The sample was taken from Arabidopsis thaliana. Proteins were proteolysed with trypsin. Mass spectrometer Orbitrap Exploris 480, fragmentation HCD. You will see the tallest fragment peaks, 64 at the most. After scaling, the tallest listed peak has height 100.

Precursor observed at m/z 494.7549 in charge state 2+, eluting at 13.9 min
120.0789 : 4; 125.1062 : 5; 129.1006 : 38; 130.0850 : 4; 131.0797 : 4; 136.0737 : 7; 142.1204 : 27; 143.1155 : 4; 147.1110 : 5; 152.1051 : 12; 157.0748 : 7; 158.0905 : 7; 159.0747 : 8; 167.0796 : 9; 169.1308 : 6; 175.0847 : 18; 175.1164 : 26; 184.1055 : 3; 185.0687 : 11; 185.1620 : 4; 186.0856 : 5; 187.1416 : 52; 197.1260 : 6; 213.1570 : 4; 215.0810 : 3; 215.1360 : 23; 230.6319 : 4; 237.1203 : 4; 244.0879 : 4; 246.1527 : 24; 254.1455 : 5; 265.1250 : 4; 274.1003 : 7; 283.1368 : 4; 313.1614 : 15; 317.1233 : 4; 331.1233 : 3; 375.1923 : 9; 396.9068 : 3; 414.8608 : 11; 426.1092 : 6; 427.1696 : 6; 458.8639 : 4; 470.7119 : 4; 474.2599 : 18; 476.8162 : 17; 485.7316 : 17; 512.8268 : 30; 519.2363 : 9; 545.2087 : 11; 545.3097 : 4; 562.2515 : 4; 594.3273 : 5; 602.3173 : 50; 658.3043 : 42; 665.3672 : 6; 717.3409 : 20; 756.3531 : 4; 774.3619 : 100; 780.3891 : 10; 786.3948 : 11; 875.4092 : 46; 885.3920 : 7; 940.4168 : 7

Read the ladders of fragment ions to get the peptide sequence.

Neutral mass 987.495 Da (precursor m/z 494.7549, 2+).

y-ion ladder, read starting at the C-terminus, from H2O plus a proton (19.018):
y1 175.1164: +156.0986 = R
y2 246.1527: +71.0363 = A
y3 375.1923: +129.0396 = E
y4 474.2599: +99.0676 = V
y? 602.3173: +128.0574 = a gap that could be Q, or A + G
y? 717.3409: +115.0236 = D
y? 774.3619: +57.0210 = G
y? 875.4092: +101.0473 = T
MH+ exceeds the last y ion by 113.09, corresponding to L/I

These singly charged ions give only part of the sequence: LTGD[128.0574 Da]VEAR. I and L are not distinguished.

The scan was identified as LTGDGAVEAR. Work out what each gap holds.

128.0574: GA, 128.059 by calculation
Total: 987.499 Da calculated, 987.495 Da from the precursor.

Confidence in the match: secure, 99%
Peak identities: 131.0797: int(TG-CO) | 158.0905: y1-NH3 | 159.0747: int(TG) | 175.1164: y1 | 187.1416: a2 | 197.1260: b2-H2O | 215.1360: b2 | 244.0879: int(DGA) | 246.1527: y2 | 254.1455: b3-H2O | 274.1003: int(TGD) | 375.1923: y3 | 474.2599: y4 | 602.3173: y6 | 717.3409: y7 | 756.3531: y8-H2O | 774.3619: y8 | 875.4092: y9